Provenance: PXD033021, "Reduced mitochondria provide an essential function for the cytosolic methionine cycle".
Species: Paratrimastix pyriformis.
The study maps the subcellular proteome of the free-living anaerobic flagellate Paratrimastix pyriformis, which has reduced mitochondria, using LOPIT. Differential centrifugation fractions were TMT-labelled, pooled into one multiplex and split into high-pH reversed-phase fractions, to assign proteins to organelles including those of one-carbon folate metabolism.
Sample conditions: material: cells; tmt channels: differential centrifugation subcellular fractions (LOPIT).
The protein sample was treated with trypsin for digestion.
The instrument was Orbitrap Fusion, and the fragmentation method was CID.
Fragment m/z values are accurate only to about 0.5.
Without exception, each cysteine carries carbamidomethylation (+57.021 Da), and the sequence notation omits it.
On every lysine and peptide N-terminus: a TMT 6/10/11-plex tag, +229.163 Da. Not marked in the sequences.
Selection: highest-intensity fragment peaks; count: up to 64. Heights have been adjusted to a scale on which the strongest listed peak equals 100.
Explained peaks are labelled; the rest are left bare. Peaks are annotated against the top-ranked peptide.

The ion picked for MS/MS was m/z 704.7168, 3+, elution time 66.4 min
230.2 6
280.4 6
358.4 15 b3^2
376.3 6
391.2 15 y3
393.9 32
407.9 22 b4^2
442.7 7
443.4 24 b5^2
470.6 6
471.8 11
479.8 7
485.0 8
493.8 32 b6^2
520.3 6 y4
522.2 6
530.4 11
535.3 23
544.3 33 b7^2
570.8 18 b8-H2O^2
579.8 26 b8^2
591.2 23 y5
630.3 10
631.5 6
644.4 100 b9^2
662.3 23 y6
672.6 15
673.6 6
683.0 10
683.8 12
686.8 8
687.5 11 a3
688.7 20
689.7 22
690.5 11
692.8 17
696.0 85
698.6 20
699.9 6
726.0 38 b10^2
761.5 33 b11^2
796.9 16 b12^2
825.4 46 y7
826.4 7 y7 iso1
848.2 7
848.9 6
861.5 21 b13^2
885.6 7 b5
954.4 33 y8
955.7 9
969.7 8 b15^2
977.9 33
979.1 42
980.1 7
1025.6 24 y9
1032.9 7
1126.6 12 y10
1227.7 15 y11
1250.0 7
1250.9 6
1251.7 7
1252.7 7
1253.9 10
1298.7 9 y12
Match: KAGVATTAEYAAESER
Confidence: 99%
PTMs: only the fixed ones; Elemental formula: C85[13C]8H152N22[15N]2O31; Mass error: +1.0 ppm; Explained intensity: 54%; Source protein: Pre-mRNA-splicing factor CWC26 (PAPYR_2436, A0ABQ8UUZ6); Protein positions: 271-286; Precursor neutral mass: 2111.129 Da; Stretches of unproven order: K1-G3, S14-E15